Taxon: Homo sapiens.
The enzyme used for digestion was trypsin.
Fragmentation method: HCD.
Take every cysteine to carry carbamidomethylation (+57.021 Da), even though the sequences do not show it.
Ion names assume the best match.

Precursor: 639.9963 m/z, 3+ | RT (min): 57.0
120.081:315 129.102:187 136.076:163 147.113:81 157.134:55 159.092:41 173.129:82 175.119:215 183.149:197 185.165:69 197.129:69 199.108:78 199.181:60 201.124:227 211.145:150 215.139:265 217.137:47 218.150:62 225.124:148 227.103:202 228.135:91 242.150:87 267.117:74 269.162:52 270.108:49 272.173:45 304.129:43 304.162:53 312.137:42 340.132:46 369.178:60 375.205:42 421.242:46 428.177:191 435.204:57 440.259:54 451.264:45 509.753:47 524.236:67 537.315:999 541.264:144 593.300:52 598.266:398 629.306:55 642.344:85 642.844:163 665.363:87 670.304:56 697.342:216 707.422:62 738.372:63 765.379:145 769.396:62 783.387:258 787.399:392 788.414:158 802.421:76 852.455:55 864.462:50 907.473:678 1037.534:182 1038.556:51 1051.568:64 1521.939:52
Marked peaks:
175.119  y1
304.162  y2
435.204  y3
598.266  y4
697.342  y5
907.473  y7
670.304  b6
783.387  b7
509.753  y8-NH3^2+
225.124  b2-H2O
524.236  b5-H2O
765.379  b7-H2O
215.139  a2
428.177  int PDSQ
541.264  int PDSQL
136.076  imm. Y
Peptide: ELPDSQLVQPLVYMER via the M+1 peak
Match probability: 85%
Alternative assignments: ELPDSQLVQ[Deamidated]PLVYMER (5%)
Modified residues: none | Molecular formula: C85H137N21O27S | Intensity explained: 36% | Precursor neutral mass: 1916.967 Da (M+1 peak) | Stretches of unproven order: E1-Q6, V8-Q9, P10-L11